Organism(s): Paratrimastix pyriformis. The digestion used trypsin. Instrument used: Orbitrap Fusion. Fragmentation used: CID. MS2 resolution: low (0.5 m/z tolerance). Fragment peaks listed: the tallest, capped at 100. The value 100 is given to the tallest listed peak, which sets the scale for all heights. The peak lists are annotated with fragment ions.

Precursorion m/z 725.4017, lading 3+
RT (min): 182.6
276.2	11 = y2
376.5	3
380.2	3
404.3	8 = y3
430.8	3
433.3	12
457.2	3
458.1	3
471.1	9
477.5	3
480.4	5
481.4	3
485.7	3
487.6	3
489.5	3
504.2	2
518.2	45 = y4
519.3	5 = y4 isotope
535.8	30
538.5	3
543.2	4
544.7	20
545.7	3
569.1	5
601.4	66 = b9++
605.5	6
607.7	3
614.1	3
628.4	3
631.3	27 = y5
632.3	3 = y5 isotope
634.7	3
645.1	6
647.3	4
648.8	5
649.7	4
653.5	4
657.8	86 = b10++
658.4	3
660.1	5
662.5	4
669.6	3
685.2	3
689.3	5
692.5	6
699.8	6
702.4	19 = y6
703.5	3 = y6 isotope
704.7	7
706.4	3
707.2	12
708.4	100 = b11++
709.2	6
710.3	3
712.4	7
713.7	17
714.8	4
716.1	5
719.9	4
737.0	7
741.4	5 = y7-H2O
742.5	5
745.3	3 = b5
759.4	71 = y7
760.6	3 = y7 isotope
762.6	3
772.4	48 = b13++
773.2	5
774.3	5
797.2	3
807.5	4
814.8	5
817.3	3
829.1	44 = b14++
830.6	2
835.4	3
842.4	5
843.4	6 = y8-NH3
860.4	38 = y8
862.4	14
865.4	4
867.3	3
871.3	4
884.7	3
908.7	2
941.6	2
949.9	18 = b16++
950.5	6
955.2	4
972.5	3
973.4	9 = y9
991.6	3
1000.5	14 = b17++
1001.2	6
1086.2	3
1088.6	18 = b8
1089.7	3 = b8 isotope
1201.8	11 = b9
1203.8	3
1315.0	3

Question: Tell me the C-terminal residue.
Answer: R, that is, arginine.

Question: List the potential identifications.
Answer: [+229.1629]-DLGTELTELITGAINQTR (prob. 0.99)

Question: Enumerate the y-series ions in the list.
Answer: y2, y3, y4, y5, y6, y7, y8 and y9.

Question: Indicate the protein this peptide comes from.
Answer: Uncharacterized protein (PAPYR_1077, A0ABQ8UYH0), residues 820 to 837.

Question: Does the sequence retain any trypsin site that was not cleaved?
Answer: There are none.

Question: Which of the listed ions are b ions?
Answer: b5, b8, b9, b10, b11, b13, b14, b16 and b17.